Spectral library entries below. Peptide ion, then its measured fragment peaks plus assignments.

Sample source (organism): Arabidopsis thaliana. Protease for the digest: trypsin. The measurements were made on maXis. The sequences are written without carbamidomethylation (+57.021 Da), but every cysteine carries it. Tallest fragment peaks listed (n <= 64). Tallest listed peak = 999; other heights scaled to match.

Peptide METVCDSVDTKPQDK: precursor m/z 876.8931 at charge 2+
299.170 313
341.179 101
344.130 150 b3-H2O+
345.120 137
362.139 197 b3+
414.201 76
428.209 119
461.206 236 b4+
473.233 93
487.250 630 y4+
499.242 137
512.231 149
514.253 253
516.253 133
574.272 105
646.792 163 y11++
657.271 158
673.332 159
696.321 164 y12++
699.315 250
706.341 170
716.397 405 y6+
722.373 102
728.320 233
730.349 605
731.350 999
736.274 143 b6+
756.792 146
760.296 189
802.390 200
813.381 157
824.392 149
831.417 474 y7+
838.415 136
843.378 158
848.398 110
855.379 204
855.861 179
858.918 163
860.431 187
865.417 196
865.878 246
866.963 260
869.418 129
874.381 475
874.404 156
874.440 270
878.903 789
878.934 341
880.921 151
912.447 104
929.345 216
930.471 212 y8+
932.459 210
1119.543 220
1132.536 177 y10+
1138.431 169 b10+
1232.577 199
1292.587 503 y11+
1321.621 206
1448.684 159
Probability correct: 0.99

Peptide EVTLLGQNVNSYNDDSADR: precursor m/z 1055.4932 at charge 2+
383.225 288
411.223 999
412.255 137 LLGQ internal
425.239 370 b4-H2O+
443.247 200 b4+
522.245 131
538.322 295 b5-H2O+
543.276 772
556.330 450 b5+
563.238 163 y5+
565.252 189
634.276 357
647.326 134
678.278 141 y6+
723.399 115 b7-H2O+
753.357 200
792.311 204 y7+
805.834 124
834.370 368 y15++
838.650 148
845.380 144
848.400 129
855.460 290 b8+
868.469 263
891.404 118
905.434 254
906.411 115
909.417 143
924.413 161
937.514 150 b9-NH3+
942.435 118
955.531 114
986.461 120
1003.498 144
1028.488 161
1035.503 188
1036.540 122
1037.486 214
1038.460 246
1041.483 171
1042.404 162 y9+
1046.974 633 prec-NH3++
1050.492 178
1052.514 619
1057.956 438
1058.509 287
1068.565 133 b10+
1105.560 140
1122.442 139
1156.458 422 y10+
1173.562 114
1205.568 254
1244.584 129
1255.512 244 y11+
1315.603 177
1369.557 177 y12+
1458.709 204
1474.727 203
1505.719 743
1506.750 162
1554.644 673 y14+
1561.708 177
1564.804 132
1668.755 122
Probability correct: 0.90

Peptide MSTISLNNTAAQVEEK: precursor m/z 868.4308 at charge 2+
258.146 116 y2-H2O+
276.157 139 y2+
284.104 69
302.117 398 b3-H2O+
302.169 97 STI internal
320.127 247 b3+
371.122 96
387.184 153 y3-H2O+
387.204 93
389.151 67
389.191 52
397.242 103
405.198 314 y3+
405.214 262 a4+
407.160 60
407.191 53
415.202 303 b4-H2O+
433.210 197 b4+
466.210 118
484.221 283
502.232 209 b5-H2O+
504.266 161 y4+
518.221 51
520.240 77 b5+
579.285 76
597.300 112
605.333 69
615.315 160 b6-H2O+
632.328 333 y5+
682.318 53
699.358 75
701.354 54
703.360 264 y6+
731.358 56
741.869 53
747.367 68 b7+
750.899 73
759.392 67 y14++
761.343 54
774.399 368 y7+
809.357 85
850.421 129
859.919 121 prec-NH3++
866.404 607
866.496 61
871.424 58
871.486 119
871.547 182
875.444 371 y8+
962.462 66 b9+
989.492 433 y9+
1025.444 69
1054.411 66
1069.445 50
1086.506 67 y10-NH3+
1086.534 93 b11-H2O+
1103.534 746 y10+
1125.487 51
1166.491 63
1200.487 66
1216.618 457 y11+
1286.618 146 y12-NH3+
1303.650 999 y12+
1331.656 51 b13+
Probability correct: 0.99